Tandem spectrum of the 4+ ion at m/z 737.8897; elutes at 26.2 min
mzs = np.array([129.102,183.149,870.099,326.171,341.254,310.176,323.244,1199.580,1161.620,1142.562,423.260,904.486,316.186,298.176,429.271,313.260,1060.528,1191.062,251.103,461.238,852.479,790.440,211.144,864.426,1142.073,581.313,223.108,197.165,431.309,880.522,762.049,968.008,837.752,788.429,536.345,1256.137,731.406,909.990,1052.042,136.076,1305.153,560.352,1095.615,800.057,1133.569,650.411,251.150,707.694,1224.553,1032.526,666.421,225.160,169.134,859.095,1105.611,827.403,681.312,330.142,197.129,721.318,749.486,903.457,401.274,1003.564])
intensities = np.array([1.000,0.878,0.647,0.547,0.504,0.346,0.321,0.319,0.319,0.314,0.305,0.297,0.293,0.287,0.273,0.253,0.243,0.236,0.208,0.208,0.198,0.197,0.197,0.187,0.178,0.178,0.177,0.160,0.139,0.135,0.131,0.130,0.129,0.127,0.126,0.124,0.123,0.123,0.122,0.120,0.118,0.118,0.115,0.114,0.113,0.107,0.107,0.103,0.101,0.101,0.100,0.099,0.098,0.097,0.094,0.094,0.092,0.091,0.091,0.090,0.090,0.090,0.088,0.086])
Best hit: KLVPLDYGEDDKNATKGTVNTEEKRK (0.99)
PTMs: none
Formula: C126H210N36O45
Calculated monoisotopic mass: 2947.5251 Da
Matched intensity: 55%
Cleavages seen: 15 of 25
Source protein: RNA-binding protein 25 (RBM25, P49756)
Location: 711-736
Protein's organism: Homo sapiens
Fragment assignments:
m/z 129.102: y1-H2O
m/z 136.076: Y immonium
m/z 169.134: int(VP-CO)
m/z 197.129: int(VP)
m/z 211.144: b4-NH3++
m/z 225.160: b2-NH3
m/z 313.260: a3
m/z 323.244: b3-H2O
m/z 326.171: int(PLD)
m/z 341.254: b3
m/z 431.309: y3
m/z 560.352: y4
m/z 581.313: y10++
m/z 666.421: b6
m/z 731.406: y13++
m/z 788.429: y14++
m/z 790.440: y6
m/z 800.057: y21+++
m/z 837.752: y22+++
m/z 852.479: y15++
m/z 870.099: y23+++
m/z 904.486: y7
m/z 909.990: y16++
m/z 1003.564: y8
m/z 1060.528: y19++
m/z 1142.073: y20++
m/z 1161.620: y10
m/z 1191.062: y21-NH3++
m/z 1199.580: y21++
m/z 1256.137: y22++

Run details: The sample was taken from Homo sapiens. Recorded for this sample: clinical group: histologically normal; time: fetal; material: ovary; extract: basic reversed-phase peptide fractionation; method: basic reversed-phase fractionation, LTQ Orbitrap Elite; fraction: 04. Proteolytic enzyme: trypsin. The peptide ions were fragmented by HCD.